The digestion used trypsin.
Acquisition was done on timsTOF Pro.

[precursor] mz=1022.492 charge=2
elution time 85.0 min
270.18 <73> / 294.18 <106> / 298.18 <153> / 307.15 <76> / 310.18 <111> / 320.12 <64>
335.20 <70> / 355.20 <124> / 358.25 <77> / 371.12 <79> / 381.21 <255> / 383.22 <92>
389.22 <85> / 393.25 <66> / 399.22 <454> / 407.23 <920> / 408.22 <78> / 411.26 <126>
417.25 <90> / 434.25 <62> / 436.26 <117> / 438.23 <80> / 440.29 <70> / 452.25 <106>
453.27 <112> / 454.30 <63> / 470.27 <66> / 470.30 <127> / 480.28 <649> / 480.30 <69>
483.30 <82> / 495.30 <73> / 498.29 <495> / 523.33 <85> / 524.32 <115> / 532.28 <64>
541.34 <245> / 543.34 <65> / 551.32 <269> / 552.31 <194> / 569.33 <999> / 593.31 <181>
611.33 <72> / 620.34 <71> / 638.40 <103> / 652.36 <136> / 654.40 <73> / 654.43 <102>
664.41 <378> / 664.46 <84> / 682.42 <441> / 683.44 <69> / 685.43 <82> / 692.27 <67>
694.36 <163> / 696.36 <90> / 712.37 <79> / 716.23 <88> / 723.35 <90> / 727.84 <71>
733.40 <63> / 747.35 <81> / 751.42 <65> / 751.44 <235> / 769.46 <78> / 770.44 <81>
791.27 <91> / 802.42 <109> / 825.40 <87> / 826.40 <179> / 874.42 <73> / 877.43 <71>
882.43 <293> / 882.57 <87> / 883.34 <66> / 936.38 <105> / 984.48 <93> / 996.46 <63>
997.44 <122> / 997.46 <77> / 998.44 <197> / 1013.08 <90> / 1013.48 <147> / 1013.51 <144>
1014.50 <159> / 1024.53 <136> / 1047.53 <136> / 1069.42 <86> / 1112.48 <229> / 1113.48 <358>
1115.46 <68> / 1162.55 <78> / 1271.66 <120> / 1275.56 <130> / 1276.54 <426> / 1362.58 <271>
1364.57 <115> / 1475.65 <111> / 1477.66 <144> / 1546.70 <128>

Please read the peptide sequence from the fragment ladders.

Charge 2+ and m/z 1022.492 put the neutral mass of the precursor at 2042.969 Da.

Starting from water plus a proton (19.018), the y series reads from the C-terminus:
y2 310.18: +291.16 = a gap that could be K + Y
y3 407.23: +97.05 = P
y4 593.31: +186.08 = W
y5 694.36: +101.05 = T
y6 825.40: +131.04 = M
y7 882.43: +57.03 = G
y8 997.44: +115.01 = perhaps D
y9 1112.48: +115.04 = D
y10 1275.56: +163.08 = Y
y11 1362.58: +87.02 = S
y12 1475.65: +113.07 = L/I
y13 1546.70: +71.05 = A
From the final y ion to the whole peptide (MH+): 497.28 = a gap of unknown composition

b series, N-terminal residue first, counted from a proton (1.007):
b? 298.18: +297.17 = a gap of unknown composition
b? 399.22: +101.04 = T
b? 498.29: +99.07 = V
b? 569.33: +71.04 = A
b? 682.42: +113.09 = L/I
b? 769.46: +87.04 = S

These singly charged ions give only part of the sequence: (297.17 Da)TVALSYD(115.01 Da)GMTWP(291.16 Da). Mass does not tell L from I, so L stands for either.

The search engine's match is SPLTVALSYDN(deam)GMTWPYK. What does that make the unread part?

SPL weighs 297.169, for the gap of 297.17.
N(deam) weighs 115.027, for the gap of 115.01.
YK weighs 291.158, for the gap of 291.16.
Total: 2042.966 Da calculated, 2042.969 Da from the precursor.

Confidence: very strong, 98%
Fragment matches:
- a3, 270.18
- b3, 298.18
- y2, 310.18
- b4-H2O, 381.21
- y3-H2O, 389.22
- b4, 399.22
- y3, 407.23
- PLTV internal, 411.26
- a5, 470.30
- b5-H2O, 480.28
- b5, 498.29
- a6, 541.34
- b6-H2O, 551.32
- b6, 569.33
- y4, 593.31
- b7-H2O, 664.41
- b7, 682.42
- y5, 694.36
- b8-H2O, 751.44
- b8, 769.46
- y6, 825.40
- y7, 882.43
- y8, 997.44
- precursor-H2O++, 1013.48
- b10, 1047.53
- y9, 1112.48
- b11, 1162.55
- y10, 1275.56
- y11, 1362.58
- y12, 1475.65
- y13, 1546.70